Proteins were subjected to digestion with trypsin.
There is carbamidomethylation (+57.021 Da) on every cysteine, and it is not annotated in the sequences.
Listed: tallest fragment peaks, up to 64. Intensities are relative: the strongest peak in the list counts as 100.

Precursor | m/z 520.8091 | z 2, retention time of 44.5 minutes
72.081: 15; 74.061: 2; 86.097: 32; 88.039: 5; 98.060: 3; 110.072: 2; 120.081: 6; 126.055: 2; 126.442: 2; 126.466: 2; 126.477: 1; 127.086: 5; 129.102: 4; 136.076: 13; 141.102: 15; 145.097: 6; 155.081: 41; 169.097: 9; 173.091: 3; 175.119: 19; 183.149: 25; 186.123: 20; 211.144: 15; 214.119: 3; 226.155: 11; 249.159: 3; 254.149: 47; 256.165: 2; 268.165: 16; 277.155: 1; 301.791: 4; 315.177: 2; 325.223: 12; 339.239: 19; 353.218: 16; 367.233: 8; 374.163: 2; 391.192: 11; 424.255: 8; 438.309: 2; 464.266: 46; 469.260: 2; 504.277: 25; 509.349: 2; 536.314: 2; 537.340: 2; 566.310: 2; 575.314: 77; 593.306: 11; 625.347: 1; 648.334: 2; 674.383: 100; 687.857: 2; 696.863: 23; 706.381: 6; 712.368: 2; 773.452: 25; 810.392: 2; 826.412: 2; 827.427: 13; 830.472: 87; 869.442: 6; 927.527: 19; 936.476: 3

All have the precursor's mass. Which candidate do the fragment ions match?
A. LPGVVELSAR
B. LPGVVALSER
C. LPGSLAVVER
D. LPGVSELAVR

B (LPGVVALSER). b and y ions that find a matching peak: 10 for A, 13 for B, 7 for C and 9 for D.

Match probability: 0.99
Ion assignments: 674.383 y6; 830.472 y8; 575.314 y5; 254.149 PGV internal; 464.266 y9²⁺; 155.081 PG internal; 86.097 imm. L/I; 773.452 y7; 504.277 y4; 183.149 a2; 339.239 a4; 175.119 y1; 927.527 y9; 268.165 b3; 353.218 PGVV internal; 72.081 imm. V; 211.144 b2; 391.192 y3; 367.233 b4; 424.255 PGVVA internal; 127.086 PG-CO internal; 537.340 b6; 256.165 GVV internal; 374.163 y3-NH3